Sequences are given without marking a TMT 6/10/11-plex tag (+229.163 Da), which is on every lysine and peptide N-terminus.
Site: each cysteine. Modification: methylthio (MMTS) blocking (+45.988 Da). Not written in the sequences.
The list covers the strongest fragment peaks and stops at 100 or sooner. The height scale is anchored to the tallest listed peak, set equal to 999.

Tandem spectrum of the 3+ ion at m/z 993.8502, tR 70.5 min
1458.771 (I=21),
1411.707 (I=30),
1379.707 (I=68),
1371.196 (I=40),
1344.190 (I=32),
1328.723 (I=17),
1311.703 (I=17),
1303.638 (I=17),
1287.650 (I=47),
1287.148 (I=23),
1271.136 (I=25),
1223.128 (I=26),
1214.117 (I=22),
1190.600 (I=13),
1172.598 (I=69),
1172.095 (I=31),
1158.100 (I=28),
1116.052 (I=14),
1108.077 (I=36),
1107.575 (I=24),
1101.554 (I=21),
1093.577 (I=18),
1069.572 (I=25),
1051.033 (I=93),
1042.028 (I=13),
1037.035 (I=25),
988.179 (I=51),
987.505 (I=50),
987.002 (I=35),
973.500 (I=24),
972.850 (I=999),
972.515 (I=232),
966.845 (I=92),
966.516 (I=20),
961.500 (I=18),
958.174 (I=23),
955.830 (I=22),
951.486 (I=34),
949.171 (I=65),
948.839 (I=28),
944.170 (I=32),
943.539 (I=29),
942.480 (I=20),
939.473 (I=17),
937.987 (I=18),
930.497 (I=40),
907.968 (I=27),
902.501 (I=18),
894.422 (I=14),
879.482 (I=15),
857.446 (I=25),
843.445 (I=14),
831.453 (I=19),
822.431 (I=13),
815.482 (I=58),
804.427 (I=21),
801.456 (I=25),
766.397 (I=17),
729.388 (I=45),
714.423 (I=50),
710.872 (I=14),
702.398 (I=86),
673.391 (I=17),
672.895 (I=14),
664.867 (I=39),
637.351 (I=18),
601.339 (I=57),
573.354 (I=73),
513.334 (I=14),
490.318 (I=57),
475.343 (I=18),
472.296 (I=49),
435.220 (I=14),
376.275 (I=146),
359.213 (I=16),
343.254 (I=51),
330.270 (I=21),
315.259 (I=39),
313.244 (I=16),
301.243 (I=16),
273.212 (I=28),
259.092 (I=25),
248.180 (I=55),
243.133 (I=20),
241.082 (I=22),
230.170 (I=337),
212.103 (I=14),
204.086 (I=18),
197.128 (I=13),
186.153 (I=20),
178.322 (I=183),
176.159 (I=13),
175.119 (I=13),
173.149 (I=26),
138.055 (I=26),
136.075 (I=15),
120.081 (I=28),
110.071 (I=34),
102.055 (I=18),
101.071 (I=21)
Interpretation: LEEISERLEEAGGATSAQIEM(ox)NK [99%]
Mods: oxidation on M21
Molecular formula: C119[13C]8H213N31[15N]2O46S
Calculated mass: 2978.5272 Da
Intensity explained: 45%
Bonds covered: 17 of 22
Stretches of unproven order: R7-E9, A11-A14
Peak annotations:
m/z 101.071: imm(Q)
m/z 102.055: imm(E)
m/z 230.170: cleaved tag
m/z 315.259: a1
m/z 343.254: b1
m/z 376.275: y1
m/z 472.296: b2
m/z 490.318: y2
m/z 573.354: y3-CH4SO
m/z 601.339: b3
m/z 637.351: y3
m/z 664.867: b9^2
m/z 702.398: y4-CH4SO
m/z 714.423: b4
m/z 729.388: b10^2
m/z 766.397: y4
m/z 801.456: b5
m/z 815.482: y5-CH4SO
m/z 857.446: b14^2
m/z 879.482: y5
m/z 902.501: a6
m/z 907.968: b15^2
m/z 930.497: b6
m/z 942.480: b16-H2O^2
m/z 943.539: y6-CH4SO
m/z 951.486: b16^2
m/z 972.515: precursor-CH4SO^3
m/z 987.002: b17^2
m/z 987.505: b17^2 isotope
m/z 988.179: precursor-NH3^3
m/z 1042.028: b18-H2O^2
m/z 1051.033: b18^2
m/z 1069.572: b7-NH3
m/z 1107.575: b19^2
m/z 1108.077: b19^2 isotope
m/z 1172.095: b20^2
m/z 1172.598: b20^2 isotope
m/z 1311.703: b9-NH3
m/z 1328.723: b9
m/z 1458.771: y13-CH4SO

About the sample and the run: Origin (species): Mus musculus. Conditions of this sample: strain: C57BL/6J; material: quadriceps muscle; extract: TiO2 phosphopeptide enrichment (acetyl-lysine flow-through); sex: female; mixed groups: young, aged, aged + Corylin, pooled reference. The proteins had been digested by trypsin. The instrument was Orbitrap Fusion Lumos.